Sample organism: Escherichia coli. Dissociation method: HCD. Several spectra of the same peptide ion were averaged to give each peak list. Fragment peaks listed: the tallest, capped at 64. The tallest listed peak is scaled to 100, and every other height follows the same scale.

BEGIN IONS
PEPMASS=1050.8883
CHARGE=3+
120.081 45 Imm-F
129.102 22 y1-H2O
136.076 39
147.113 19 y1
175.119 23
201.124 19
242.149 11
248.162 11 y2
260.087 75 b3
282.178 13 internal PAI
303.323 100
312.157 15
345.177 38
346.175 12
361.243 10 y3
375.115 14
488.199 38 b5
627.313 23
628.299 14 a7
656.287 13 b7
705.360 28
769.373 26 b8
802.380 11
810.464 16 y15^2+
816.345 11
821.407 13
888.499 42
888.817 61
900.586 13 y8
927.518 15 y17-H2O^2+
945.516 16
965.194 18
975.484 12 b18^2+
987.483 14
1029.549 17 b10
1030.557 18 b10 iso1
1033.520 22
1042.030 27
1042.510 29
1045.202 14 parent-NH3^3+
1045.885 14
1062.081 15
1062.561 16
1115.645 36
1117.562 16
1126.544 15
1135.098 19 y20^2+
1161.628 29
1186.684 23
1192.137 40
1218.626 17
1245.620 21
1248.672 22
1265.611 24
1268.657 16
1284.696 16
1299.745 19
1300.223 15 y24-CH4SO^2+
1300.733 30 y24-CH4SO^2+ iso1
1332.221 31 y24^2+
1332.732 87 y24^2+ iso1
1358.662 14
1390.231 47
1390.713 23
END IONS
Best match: SGDIDPAIIFHLHDTLGM[+15.9949]SVDAINKLLTK, highly likely, 90%
Modified residues: oxidation on M18
Elemental formula: C140H228N36O44S
Monoisotopic mass: 3149.6431 Da
Share of listed intensity explained: 36%
Bonds covered: 12 of 28
Protein match: Acetate kinase (ackA, P0A6A3)
Protein positions: 244-272
Taxon: Escherichia coli
Order not fixed by the main ion series: S1-D3, I4-D5, P6-A7, H11-D14, T15-M18, S19-D21, A22-L26